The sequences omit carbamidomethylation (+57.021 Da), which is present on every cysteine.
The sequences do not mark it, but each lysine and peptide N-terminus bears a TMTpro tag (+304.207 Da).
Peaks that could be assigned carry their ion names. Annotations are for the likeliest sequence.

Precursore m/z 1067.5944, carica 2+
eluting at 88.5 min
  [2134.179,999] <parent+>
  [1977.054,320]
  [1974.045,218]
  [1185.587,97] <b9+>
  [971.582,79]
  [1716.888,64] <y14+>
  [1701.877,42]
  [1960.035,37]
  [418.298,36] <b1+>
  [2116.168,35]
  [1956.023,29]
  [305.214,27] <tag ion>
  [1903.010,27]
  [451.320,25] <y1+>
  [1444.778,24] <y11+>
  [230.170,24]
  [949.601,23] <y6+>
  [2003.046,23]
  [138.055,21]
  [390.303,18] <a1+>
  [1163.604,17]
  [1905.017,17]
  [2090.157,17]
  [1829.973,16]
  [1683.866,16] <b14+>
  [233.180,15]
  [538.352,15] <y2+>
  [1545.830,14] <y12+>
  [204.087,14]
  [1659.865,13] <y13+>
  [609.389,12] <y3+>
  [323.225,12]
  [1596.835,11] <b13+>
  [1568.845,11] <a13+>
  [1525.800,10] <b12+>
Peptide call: IGNTGGMLDNILASK and a sodium ion in place of a proton (+21.982 Da), position not fixed by the fragments (highly likely, 90%)
Protein's organism: Rattus norvegicus
Precursor neutral mass: 2133.174 Da

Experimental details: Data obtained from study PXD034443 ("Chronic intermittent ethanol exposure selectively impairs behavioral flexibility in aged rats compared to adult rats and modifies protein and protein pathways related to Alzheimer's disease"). organism=Rattus norvegicus. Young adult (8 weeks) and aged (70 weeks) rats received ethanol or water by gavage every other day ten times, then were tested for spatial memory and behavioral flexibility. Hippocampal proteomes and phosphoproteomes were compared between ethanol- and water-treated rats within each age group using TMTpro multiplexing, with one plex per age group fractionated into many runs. Conditions of this sample: material: hippocampus; time: aged (70 weeks old at start); tmt mix: ethanol gavage and water gavage rats; fraction: 15. enzyme=trypsin. Source instrument: Q Exactive HF.